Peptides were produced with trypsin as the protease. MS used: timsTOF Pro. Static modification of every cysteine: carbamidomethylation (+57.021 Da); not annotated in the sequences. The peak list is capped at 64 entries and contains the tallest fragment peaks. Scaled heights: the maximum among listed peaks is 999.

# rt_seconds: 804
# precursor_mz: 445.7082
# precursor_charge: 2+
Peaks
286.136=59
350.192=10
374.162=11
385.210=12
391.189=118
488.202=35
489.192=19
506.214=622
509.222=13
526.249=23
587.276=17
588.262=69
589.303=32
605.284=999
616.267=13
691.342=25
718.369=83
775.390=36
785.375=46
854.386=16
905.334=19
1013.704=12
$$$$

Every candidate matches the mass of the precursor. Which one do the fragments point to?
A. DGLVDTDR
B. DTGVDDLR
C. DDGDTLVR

DGLVDTDR, listed as A.

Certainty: 99%
Matched peaks: 605.284 is y5 | 506.214 is y4 | 391.189 is y3 | 718.369 is y6 | 588.262 is y5-NH3 | 286.136 is b3 | 775.390 is y7 | 488.202 is y4-H2O | 489.192 is y4-NH3 | 587.276 is y5-H2O | 385.210 is b4 | 374.162 is y3-NH3